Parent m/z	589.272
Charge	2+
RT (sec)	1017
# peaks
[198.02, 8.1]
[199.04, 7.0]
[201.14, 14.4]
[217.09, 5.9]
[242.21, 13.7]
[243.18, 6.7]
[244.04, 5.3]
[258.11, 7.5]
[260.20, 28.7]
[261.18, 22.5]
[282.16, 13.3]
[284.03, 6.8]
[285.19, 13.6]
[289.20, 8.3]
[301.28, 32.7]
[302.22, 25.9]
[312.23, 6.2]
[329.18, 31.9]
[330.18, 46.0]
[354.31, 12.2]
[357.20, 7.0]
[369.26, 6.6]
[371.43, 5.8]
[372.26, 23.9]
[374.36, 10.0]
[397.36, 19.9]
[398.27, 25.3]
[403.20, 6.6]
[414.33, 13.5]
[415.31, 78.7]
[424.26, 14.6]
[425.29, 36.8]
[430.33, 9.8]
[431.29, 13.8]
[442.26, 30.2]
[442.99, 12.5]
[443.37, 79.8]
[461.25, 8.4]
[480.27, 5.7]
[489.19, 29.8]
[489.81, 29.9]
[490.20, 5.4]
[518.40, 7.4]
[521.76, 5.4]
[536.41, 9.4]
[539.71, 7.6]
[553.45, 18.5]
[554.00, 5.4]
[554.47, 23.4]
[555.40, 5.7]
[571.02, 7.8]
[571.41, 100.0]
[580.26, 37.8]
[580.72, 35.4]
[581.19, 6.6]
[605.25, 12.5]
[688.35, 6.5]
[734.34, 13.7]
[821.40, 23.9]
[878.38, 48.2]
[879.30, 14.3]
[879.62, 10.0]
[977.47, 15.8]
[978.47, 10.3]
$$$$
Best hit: VTVGSEDSNNR (99%)
Modified residues: none
Molecular formula: C45H76N16O21
Calculated mass: 1176.5371 Da
Explained intensity: 23%
Bonds covered: 9 of 10
Protein: Imidazole acetol-phosphate transaminase (AB1Y20_019161, A0AB34JTP3)
Location: 353-363
Species: Prymnesium parvum
Ions assigned: 289.20 y2; 403.20 y3; 605.25 y5; 734.34 y6; 821.40 y7; 878.38 y8; 977.47 y9; 489.19 y9²⁺; 539.71 y10²⁺; 201.14 b2; 357.20 b4; 688.35 b7; 480.27 y9-H2O²⁺; 282.16 b3-H2O; 580.26 precursor-H2O²⁺; 879.30 y8 iso1; 978.47 y9 iso1

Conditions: The sample comes from Prymnesium parvum. Recorded for this sample: strain: 12B1; material: lyophilized cell pellet; extract: tryptic peptides (urea/SDS lysate). Proteins were digested with trypsin. Instrument: Orbitrap Fusion (fragmentation by CID). Fragments were measured at unit resolution, so match them within 0.5 m/z.